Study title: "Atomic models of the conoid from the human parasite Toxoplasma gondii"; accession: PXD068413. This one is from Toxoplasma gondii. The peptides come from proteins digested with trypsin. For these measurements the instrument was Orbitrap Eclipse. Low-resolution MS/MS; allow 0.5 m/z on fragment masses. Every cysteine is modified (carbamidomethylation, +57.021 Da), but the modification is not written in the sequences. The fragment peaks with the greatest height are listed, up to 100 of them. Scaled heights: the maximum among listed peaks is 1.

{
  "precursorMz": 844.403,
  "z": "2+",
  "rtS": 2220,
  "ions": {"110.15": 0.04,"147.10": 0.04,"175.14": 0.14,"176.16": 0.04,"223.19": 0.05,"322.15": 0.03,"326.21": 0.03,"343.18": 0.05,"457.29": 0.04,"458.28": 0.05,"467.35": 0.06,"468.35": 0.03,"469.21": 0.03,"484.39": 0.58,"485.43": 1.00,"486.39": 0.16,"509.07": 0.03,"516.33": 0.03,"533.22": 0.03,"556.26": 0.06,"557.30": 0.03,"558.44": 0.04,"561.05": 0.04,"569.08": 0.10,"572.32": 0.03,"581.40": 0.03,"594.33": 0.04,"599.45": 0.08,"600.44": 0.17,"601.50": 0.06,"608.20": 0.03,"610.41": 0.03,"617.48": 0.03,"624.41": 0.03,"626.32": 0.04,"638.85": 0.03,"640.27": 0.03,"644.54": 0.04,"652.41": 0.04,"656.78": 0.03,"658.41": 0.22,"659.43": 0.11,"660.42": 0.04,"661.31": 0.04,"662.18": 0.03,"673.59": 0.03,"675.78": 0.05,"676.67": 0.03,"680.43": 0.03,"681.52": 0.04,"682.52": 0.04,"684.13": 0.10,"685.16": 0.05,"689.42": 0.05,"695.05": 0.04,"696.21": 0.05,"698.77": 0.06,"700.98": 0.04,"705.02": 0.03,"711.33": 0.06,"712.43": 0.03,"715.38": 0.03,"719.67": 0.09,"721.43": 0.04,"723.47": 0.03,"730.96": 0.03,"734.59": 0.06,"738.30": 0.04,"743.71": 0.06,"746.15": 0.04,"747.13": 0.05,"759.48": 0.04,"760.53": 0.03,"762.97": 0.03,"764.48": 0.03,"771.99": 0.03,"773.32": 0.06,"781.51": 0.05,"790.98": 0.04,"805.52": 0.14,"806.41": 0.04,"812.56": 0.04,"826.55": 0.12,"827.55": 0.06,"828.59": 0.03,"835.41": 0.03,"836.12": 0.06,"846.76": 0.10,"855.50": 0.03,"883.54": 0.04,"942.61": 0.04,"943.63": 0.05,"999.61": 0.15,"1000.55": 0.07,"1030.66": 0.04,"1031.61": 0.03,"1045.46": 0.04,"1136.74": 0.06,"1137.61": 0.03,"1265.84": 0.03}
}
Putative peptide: SYATEHGHFPFAPAR
Confidence: confident
Bond coverage: 9 of 14; Protein match: Transmembrane protein (TGME49_247770, A0A125YGP7); Location: 138-152; Taxon: Toxoplasma gondii
Fragment annotation:
658.41: y6
999.61: y9
175.14: y1
805.52: y7
659.43: y6 isotope
684.13: y12++
569.08: y10++
719.67: y13++
1000.55: y9 isotope
1136.74: y10
223.19: a2
689.42: b6
343.18: y3
942.61: y8
883.54: b8
806.41: y7 isotope
110.15: imm(H)
661.31: a6
1137.61: y10 isotope
326.21: y3-NH3
322.15: b3